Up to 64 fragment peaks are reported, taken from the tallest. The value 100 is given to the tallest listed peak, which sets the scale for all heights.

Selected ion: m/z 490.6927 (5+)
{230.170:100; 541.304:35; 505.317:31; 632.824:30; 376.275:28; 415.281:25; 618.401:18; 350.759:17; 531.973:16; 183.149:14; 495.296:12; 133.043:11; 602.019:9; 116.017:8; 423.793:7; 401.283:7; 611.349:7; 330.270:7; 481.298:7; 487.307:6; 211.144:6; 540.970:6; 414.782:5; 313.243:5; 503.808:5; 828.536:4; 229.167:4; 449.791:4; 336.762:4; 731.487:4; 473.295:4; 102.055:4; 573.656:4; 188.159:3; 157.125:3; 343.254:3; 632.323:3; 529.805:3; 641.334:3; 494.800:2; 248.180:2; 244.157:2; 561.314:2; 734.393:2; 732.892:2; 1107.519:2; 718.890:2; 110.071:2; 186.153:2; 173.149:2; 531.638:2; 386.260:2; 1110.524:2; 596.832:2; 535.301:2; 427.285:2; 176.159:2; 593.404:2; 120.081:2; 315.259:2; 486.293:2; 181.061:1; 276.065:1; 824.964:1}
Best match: (tmt)-LK(tmt)EC(cam)C(cam)DK(tmt)PLLEK(tmt)
P(correct): 99%
Modifications: a TMT 6/10/11-plex tag on the N-terminus, a TMT 6/10/11-plex tag on K2, carbamidomethylation on C4, carbamidomethylation on C5, a TMT 6/10/11-plex tag on K7 and a TMT 6/10/11-plex tag on K12; Formula: C97[13C]16H193N21[15N]4O29S2; Precursor mass error: +0.6 ppm; Share of listed intensity explained: 72%; Bond coverage: 10 of 11; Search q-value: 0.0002; Protein match: Albumin (ALB, P02769); Organism: Bos taurus
Annotation: 102.055 imm. E, 133.043 imm. C(cam), 183.149 internal PL-CO, 211.144 internal PL, 230.170 tag ion, 244.157 y2-H2O++, 276.065 internal C(cam)D, 315.259 a1, 343.254 b1, 350.759 b2++, 376.275 y1, 415.281 b3++, 486.293 b4-H2O++, 487.307 y2-H2O, 495.296 b4++, 505.317 y2, 540.970 y9+++, 541.304 b7+++, 573.656 b8+++, 593.404 y6++, 611.349 b9+++, 618.401 y3, 632.824 b6++, 731.487 y4, 828.536 y5

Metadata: The sample originates from Bos taurus. The study asks how the plasma proteome of dairy cows changes during the transition from late pregnancy to early lactation, and whether it differs between over-conditioned (high body condition score) and normal cows. Plasma from 5 cows per group at days -49, +7 and +21 relative to calving was measured by TMT 10plex quantitative proteomics, with a pooled internal standard in each plex. Recorded for this sample: strain: Holstein; material: blood plasma. The digesting enzyme was trypsin. Measured on Q Exactive Plus.